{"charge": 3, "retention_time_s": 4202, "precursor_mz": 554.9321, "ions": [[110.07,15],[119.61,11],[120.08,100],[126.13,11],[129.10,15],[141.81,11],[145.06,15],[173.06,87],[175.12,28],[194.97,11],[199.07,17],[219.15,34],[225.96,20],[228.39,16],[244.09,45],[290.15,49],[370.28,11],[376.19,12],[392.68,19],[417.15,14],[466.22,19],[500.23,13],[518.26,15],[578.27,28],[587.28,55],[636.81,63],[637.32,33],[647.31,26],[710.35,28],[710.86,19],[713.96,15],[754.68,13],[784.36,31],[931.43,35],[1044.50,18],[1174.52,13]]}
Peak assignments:
  175.12 y1
  290.15 y2
  518.26 y4
  647.31 y5
  784.36 y6
  392.68 y6^2
  931.43 y7
  466.22 y7^2
  1044.50 y8
  587.28 y9^2
  636.81 y10^2
  710.35 y11^2
  173.06 b2
  244.09 b3
  578.27 y9-H2O^2
  145.06 a2
  376.19 int FVE
  110.07 immonium H
  120.08 immonium F
ID: DGAFVELFHELDDR, probability 99%
PTMs: none; Precursor error: +3.6 ppm; Matched intensity: 71%; Backbone bonds with an ion: 11 of 13; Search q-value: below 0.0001; Precursor neutral mass: 1661.774 Da

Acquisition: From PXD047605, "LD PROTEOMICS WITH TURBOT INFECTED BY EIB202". Sampled organism(s): Scophthalmus maximus. Experimental condition: material: liver lipid droplets; time: 48 hours post-injection; treatment: PBS injection (control). Enzyme used for proteolysis: trypsin. Mass spectrometer Q Exactive HF, fragmentation HCD.